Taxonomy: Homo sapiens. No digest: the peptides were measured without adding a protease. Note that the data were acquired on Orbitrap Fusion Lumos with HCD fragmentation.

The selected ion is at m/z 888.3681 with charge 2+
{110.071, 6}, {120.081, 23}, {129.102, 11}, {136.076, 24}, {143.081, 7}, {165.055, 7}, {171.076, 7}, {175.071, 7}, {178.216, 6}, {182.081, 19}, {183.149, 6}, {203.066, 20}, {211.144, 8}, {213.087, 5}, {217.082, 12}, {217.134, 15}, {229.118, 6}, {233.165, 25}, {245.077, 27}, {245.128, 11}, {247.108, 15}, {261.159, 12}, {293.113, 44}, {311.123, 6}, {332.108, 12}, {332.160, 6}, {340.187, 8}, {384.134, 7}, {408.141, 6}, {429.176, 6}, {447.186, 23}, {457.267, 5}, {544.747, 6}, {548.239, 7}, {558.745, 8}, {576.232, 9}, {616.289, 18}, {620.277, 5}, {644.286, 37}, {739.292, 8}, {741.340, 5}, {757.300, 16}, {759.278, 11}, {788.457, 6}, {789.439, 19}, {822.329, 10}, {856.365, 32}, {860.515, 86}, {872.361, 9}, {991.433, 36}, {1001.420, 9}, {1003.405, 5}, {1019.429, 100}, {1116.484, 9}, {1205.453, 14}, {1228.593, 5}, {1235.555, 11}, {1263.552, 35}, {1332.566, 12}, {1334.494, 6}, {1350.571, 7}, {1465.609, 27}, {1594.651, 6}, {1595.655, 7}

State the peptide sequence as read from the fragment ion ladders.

Precursor: m/z 888.3681; charge: 2+; neutral mass: 1774.722 Da.

y series from the C-terminal end, starting value H2O + H+ (19.018):
y1 182.081: +163.063 = Y
y2 311.123: +129.042 = E
y? 757.300: +446.177 = an unresolved gap
MH+ minus the last y ion: 1018.43 = an unresolved gap

The b-ion series, read from the N-terminus, with a start of 1.007 (one proton):
b2 261.159: +260.152 = a gap that may be F + L/I (this step gives no order)
b? 644.286: +383.127 = an unresolved gap
b? 741.340: +97.054 = P
b? 856.365: +115.025 = D
b? 1019.429: +163.064 = Y
b? 1116.484: +97.055 = P
b? 1263.552: +147.068 = F
b? 1350.571: +87.019 = S
b? 1465.609: +115.038 = D
b? 1594.651: +129.042 = E
Gap from the last b ion to MH+ - H2O: 163.07 = Y

Reading, N- to C-terminus: [gap 260.152][gap 383.127]PDYPFSDEY (unresolved stretches are given as masses).

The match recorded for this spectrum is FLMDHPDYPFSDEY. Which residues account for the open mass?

260.152 Da is FL, whose residues add up to 260.152.
383.127 Da is MDH, whose residues add up to 383.126.
The whole peptide comes to 1774.718 Da, against 1774.722 measured.

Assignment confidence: high
Assigned peaks: 182.081 (y1) | 311.123 (y2) | 757.300 (y6) | 261.159 (b2) | 644.286 (b5) | 741.340 (b6) | 856.365 (b7) | 1019.429 (b8) | 1116.484 (b9) | 558.745 (b9(2+)) | 1263.552 (b10) | 1350.571 (b11) | 1465.609 (b12) | 1594.651 (b13) | 293.113 (y2-H2O) | 408.141 (y3-H2O) | 739.292 (y6-H2O) | 1001.420 (b8-H2O) | 1332.566 (b11-H2O) | 233.165 (a2) | 616.289 (a5) | 991.433 (a8) | 1235.555 (a10) | 175.071 (int. SD-CO) | 203.066 (int. SD) | 213.087 (int. PD) | 217.082 (int. DE-CO) | 217.134 (int. PF-CO) | 245.077 (int. DE) | 245.128 (int. PF) | 332.108 (int. SDE) | 332.160 (int. PFS) | 384.134 (int. MDH) | 447.186 (int. PFSD) | 576.232 (int. PFSDE) | 110.071 (immonium H) | 120.081 (immonium F) | 136.076 (immonium Y) | 1595.655 (b13 iso1)